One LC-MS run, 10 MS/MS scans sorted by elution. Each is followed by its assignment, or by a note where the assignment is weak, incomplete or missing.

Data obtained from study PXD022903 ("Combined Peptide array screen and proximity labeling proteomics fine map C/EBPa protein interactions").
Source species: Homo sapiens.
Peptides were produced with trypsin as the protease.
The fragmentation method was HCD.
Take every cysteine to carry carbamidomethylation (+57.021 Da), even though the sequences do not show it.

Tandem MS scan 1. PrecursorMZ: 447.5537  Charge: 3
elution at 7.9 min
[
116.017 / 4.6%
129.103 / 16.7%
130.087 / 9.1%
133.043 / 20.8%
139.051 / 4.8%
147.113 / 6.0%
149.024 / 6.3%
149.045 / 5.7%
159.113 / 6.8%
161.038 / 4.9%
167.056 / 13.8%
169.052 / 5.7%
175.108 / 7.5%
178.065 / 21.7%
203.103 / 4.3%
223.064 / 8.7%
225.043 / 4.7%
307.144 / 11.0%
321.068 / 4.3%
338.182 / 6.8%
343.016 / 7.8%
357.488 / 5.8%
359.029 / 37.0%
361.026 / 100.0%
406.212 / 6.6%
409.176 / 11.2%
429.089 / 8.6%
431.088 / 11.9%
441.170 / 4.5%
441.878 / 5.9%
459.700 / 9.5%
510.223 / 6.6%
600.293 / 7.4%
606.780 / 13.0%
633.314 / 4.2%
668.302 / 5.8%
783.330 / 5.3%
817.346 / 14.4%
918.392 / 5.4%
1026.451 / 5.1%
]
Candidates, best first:
  KSVDKN[Deamidated]SNEYR - probable, 85%
Matched peaks: 606.780 (y10^2); 338.182 (y2); 441.878 (precursor-17^3); 668.302 (y5); 783.330 (y6); 1026.451 (y8)

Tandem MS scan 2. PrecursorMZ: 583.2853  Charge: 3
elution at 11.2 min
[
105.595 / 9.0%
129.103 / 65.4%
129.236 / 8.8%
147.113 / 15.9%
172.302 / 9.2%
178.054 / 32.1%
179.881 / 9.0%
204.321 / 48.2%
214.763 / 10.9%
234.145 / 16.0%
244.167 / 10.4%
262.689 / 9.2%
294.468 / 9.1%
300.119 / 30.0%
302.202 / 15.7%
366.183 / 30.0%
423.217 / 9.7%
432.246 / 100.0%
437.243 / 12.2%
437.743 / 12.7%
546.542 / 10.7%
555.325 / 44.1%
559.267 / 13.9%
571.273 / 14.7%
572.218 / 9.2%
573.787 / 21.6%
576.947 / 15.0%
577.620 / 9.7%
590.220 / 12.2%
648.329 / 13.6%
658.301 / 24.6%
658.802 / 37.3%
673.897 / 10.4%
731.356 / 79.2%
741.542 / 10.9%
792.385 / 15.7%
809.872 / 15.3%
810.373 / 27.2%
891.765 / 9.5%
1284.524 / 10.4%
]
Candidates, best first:
  KGQIKEDGCPSDPTSK with an M+1 precursor - probable, 90%
Matched peaks: 432.246 (y4); 731.356 (y7); 129.103 (y1-18); 658.802 (b12^2 M+1); 366.183 (y7^2); 300.119 (int PSD); 810.373 (y15^2 M+1); 658.301 (b12^2); 234.145 (y2); 147.113 (y1); 809.872 (y15^2); 576.947 (precursor-18^3)

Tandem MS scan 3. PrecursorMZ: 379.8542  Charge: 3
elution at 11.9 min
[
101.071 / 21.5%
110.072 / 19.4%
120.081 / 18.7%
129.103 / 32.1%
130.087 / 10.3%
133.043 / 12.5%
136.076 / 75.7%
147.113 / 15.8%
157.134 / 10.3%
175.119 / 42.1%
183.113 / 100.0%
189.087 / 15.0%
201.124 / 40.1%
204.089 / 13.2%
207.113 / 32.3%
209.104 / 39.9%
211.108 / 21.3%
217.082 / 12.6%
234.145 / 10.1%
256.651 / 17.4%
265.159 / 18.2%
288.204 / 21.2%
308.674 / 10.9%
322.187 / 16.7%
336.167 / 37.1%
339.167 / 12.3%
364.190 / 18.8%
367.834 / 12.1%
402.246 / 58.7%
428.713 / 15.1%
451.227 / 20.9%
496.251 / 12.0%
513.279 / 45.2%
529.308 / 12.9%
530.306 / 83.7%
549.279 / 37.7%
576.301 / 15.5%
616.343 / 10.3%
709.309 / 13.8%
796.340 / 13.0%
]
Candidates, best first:
  NFEESPERK with an M+2 precursor - likely, 65%
Matched peaks: 129.103 (y1-18); 364.190 (y6-18^2); 120.081 (imm F); 265.159 (y4^2); 147.113 (y1); 428.713 (y7-18^2); 529.308 (y4); 308.674 (y5^2); 130.087 (y1-17); 616.343 (y5)

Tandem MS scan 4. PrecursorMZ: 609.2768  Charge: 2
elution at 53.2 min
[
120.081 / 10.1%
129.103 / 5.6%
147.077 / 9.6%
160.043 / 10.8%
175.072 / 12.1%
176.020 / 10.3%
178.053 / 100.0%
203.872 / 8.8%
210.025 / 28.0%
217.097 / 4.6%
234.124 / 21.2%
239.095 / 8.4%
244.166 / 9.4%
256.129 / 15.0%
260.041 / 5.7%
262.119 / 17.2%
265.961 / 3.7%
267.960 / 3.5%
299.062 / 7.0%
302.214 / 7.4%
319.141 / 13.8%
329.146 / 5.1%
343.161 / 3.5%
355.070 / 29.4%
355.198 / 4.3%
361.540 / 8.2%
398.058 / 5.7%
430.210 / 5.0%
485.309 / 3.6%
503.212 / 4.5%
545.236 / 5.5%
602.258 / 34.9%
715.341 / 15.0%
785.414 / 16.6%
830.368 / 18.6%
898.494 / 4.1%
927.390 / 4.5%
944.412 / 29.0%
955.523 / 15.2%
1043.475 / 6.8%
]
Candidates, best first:
  SSVNDIGDD[Dehydrated]WK - likely, 80%
  SSVNDIGD[Dehydrated]DWK - unlikely, 5%
Matched peaks for the first candidate: 602.258 (y5); 944.412 (y8); 830.368 (y7); 256.129 (b3-18); 715.341 (y6); 175.072 (b2); 147.077 (a2); 1043.475 (y9); 129.103 (y1-18); 545.236 (y4); 329.146 (int VND); 430.210 (y3); 927.390 (y8-17); 503.212 (b5); 343.161 (int NDI)

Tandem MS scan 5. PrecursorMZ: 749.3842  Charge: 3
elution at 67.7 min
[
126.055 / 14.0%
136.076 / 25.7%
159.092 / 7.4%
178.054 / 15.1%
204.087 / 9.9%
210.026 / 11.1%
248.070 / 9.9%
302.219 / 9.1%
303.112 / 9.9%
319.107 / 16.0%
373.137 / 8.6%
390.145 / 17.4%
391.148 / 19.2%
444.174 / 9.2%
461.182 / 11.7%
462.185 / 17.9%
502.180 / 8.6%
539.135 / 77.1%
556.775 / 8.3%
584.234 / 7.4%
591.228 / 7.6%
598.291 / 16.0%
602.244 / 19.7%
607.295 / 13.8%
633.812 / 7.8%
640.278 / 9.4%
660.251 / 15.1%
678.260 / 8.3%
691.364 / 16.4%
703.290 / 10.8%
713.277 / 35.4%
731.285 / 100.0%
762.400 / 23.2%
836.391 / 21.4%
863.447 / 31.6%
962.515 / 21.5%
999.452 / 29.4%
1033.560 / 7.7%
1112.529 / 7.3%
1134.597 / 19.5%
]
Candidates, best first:
  SRGEFTGTYITAVTATSNEIK - probable, 90%
Matched peaks: 863.447 (y8); 999.452 (b9); 136.076 (imm Y); 762.400 (y7); 962.515 (y9); 836.391 (b8); 1134.597 (y11); 691.364 (y6); 598.291 (b11-18^2); 607.295 (b11^2); 556.775 (b10^2); 633.812 (b12-18^2); 1033.560 (y10); 1112.529 (b10)

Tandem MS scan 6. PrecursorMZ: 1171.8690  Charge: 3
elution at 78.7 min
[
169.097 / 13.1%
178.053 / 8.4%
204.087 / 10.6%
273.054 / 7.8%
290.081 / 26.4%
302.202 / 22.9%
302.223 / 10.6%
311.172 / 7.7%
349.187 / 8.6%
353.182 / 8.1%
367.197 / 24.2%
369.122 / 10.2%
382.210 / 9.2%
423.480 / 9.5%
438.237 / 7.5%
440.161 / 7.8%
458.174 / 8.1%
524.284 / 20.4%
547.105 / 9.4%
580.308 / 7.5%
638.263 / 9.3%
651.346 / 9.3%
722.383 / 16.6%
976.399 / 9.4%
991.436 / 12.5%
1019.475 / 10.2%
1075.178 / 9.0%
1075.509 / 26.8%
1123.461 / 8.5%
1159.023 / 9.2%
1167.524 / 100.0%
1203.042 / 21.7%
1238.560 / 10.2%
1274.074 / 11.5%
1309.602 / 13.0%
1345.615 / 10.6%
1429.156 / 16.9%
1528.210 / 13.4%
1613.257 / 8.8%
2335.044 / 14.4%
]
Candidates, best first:
  ECPAPTPAAAAAAPPSAPALGYGYHFGNGYYSCR with an M+1 precursor - probable, 90%
Matched peaks: 1167.524 (y21^2); 1075.509 (y32^3 M+1); 290.081 (b2); 367.197 (int PAPT); 1203.042 (y22^2); 1429.156 (y28^2); 1528.210 (y30^2); 169.097 (int PA); 1309.602 (y25^2); 991.436 (y17^2); 1274.074 (y24^2); 1345.615 (b28-18^2); 369.122 (b3-18); 1238.560 (y23^2); 976.399 (y8); 638.263 (b6-18); 382.210 (int PAAAA); 1075.178 (y32^3); 1123.461 (y9); 353.182 (int APPS); 458.174 (b4); 440.161 (b4-18); 311.172 (int PAAA); 438.237 (int PTPAA)

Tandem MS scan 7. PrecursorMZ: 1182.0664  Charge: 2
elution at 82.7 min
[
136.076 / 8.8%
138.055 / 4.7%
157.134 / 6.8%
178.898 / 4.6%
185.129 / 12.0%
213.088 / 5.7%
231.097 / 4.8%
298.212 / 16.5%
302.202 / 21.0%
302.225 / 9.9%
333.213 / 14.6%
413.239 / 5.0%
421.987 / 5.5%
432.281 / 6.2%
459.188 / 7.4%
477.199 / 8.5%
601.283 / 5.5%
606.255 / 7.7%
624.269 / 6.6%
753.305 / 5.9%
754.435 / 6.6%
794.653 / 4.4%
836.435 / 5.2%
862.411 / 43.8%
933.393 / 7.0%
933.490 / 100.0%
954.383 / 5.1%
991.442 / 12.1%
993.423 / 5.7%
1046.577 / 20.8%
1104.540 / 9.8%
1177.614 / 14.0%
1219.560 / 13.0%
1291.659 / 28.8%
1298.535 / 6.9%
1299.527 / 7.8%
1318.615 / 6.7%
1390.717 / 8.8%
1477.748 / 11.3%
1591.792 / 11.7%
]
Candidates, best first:
  ETYTFENSVNMLPSSTEVSVK with an M+1 precursor - confident, 99%
Matched peaks: 933.490 (y9); 1291.659 (y12); 1046.577 (y10); 333.213 (y3); 1177.614 (y11); 1591.792 (y15); 1477.748 (y14); 136.076 (imm Y); 1390.717 (y13); 477.199 (b4-18); 1299.527 (b11-17); 1298.535 (b11-18); 624.269 (b5-18); 432.281 (y4); 753.305 (b6-18); 213.088 (b2-18); 601.283 (int PSSTEV); 836.435 (y8); 954.383 (b8-18); 231.097 (b2)

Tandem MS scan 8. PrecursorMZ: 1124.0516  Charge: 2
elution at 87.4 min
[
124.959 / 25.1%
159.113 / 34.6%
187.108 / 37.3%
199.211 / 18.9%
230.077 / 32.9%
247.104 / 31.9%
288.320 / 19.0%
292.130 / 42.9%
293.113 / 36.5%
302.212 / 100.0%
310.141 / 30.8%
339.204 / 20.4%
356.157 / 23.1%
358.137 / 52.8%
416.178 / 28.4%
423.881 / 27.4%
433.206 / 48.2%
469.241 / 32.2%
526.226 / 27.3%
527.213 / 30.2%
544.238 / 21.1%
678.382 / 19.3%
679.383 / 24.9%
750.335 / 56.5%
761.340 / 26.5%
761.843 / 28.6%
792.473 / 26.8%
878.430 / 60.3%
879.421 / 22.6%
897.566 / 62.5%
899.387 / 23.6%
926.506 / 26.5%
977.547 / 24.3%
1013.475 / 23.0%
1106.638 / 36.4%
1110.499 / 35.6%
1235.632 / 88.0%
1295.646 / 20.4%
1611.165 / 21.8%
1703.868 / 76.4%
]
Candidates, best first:
  SVNDQPSGNLPFLKPDDIQY - probable, 90%
Matched peaks: 1235.632 (y10); 1703.868 (y15); 878.430 (y7); 750.335 (y6); 358.137 (int NDQ); 292.130 (y2-18); 187.108 (b2); 293.113 (y2-17); 159.113 (a2); 469.241 (int PSGNL); 310.141 (y2); 527.213 (b5-17); 416.178 (b4); 526.226 (b5-18); 899.387 (b9); 356.157 (int PSGN); 544.238 (b5)

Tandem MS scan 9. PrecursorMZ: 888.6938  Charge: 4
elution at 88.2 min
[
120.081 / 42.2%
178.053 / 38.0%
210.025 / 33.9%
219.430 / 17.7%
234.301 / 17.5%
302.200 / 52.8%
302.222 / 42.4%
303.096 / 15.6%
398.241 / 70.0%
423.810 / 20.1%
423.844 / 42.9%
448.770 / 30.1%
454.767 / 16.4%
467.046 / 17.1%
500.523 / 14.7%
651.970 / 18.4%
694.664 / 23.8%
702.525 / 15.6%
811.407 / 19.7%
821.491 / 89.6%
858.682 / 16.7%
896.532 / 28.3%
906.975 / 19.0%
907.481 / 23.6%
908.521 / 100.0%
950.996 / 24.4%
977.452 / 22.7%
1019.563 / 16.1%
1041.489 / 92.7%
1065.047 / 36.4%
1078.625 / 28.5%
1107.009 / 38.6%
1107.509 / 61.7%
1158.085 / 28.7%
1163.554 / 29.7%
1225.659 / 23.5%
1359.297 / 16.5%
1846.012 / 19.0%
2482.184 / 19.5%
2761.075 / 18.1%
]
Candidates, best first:
  TESSSDRIPVHQNGLSMNQMLM[Oxidation]GLSPNVLPGPK with an M+1 precursor - probable, 90%
Matched peaks: 908.521 (y9); 1041.489 (b19^2); 821.491 (y8); 398.241 (y4); 1107.509 (b20^2 M+1); 1107.009 (b20^2); 1163.554 (b21^2); 1078.625 (y11); 694.664 (b19^3); 1225.659 (y12); 977.452 (b18^2); 811.407 (b15^2); 651.970 (b18^3); 454.767 (y9^2)

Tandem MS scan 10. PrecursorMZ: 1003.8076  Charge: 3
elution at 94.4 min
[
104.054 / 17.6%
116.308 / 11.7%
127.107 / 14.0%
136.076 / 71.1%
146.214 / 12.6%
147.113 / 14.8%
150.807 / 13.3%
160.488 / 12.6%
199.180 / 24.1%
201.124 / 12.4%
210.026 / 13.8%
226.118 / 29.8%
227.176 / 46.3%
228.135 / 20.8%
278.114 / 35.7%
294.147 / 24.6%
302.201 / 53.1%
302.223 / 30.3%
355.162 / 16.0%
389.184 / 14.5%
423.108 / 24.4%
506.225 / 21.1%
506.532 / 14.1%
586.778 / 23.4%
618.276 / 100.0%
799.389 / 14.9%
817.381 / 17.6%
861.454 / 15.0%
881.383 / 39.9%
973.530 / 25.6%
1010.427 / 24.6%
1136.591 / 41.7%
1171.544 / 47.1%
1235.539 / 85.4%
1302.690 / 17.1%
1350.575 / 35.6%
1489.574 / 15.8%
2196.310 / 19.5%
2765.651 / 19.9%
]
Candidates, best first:
  LLVGAADGYLYMYNLDPQEGGECALM[Oxidation]K with an M+2 precursor - probable, 90%
Matched peaks: 618.276 (y11^2); 1235.539 (y11); 136.076 (imm Y); 1171.544 (y11-64); 227.176 (b2); 1136.591 (b11); 881.383 (y8); 278.114 (int YN); 1350.575 (y12); 226.118 (int PQ); 973.530 (b10); 1010.427 (y9); 294.147 (y2); 199.180 (a2); 506.225 (int YNLD); 228.135 (int NL); 104.054 (imm M); 817.381 (y8-64); 355.162 (int PQE); 147.113 (y1)